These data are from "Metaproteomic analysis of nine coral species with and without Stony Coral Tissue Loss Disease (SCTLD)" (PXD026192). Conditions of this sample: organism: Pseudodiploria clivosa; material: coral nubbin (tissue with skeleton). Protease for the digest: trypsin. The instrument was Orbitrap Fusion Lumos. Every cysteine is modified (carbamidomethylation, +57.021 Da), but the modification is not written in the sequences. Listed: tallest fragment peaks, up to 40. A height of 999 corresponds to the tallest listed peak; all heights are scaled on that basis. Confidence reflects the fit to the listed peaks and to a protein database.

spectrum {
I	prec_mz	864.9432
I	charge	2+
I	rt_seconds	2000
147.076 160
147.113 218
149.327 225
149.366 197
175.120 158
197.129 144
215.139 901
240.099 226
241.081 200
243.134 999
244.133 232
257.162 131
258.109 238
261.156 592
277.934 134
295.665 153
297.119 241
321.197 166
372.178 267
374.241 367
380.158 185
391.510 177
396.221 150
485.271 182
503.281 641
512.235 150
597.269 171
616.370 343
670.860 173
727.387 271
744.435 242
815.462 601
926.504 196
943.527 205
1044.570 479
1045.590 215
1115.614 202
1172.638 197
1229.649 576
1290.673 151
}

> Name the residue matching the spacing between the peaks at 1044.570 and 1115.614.
They sit 71.044 apart, and that matches alanine (A) (residue mass 71.037).

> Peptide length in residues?
16 residues in total.

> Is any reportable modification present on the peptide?
The answer is no.

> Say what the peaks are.
m/z 147.11: y1+
m/z 261.16: y2+
m/z 374.24: y3+
m/z 503.28: y4+
m/z 616.37: y5+
m/z 744.44: y6+
m/z 815.46: y7+
m/z 943.53: y8+
m/z 1044.57: y9+
m/z 1115.61: y10+
m/z 1172.64: y11+
m/z 1229.65: y12+
m/z 243.13: b2+
m/z 372.18: b3+
m/z 244.13: y2-NH3+
m/z 485.27: y4-H2O+
m/z 926.50: y8-NH3+
m/z 215.14: a2+
m/z 240.10: int EQ-H2O
m/z 258.11: int EQ

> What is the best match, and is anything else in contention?
LEEQGGATQAQIELNK
Chance of being right: 0.99